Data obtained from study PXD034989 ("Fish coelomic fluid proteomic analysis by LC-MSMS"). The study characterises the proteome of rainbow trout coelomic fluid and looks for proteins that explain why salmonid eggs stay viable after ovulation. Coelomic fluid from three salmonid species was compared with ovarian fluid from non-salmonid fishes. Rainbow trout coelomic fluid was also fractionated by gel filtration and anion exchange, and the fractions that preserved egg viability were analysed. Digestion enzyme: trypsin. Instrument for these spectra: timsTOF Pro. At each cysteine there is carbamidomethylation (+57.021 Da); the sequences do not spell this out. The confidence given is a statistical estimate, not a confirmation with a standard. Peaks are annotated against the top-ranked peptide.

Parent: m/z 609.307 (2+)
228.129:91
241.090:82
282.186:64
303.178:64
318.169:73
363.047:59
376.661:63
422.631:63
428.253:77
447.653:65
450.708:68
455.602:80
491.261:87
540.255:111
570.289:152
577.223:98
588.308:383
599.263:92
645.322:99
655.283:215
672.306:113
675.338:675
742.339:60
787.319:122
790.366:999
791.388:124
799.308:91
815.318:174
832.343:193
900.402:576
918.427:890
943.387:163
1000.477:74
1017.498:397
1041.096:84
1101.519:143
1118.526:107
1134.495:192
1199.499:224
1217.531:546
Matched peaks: 303.18 [y3 +GAR], 491.26 [y5 +TS], 588.31 [y6 +P], 675.34 [y7 +S], 790.37 [y8 +D], 918.43 [y9 +Q], 1017.50 [y10 +V], 1118.53 [y11 +T], 428.25 [b4], 570.29 [y6-H2O], 900.40 [y9-H2O], 450.71 [y9-H2O 2+], 1000.48 [y10-NH3], 1101.52 [y11-NH3], 282.19 [b3-H2O]
Rank 1: VTVQDSPTSGAR
Reliability: 0.99
Alternative assignments: none
Formula: C49H84N16O20 | Explained intensity: 59% | Cleavages seen: 8 of 11 | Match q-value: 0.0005 | Measured neutral mass: 1216.599 Da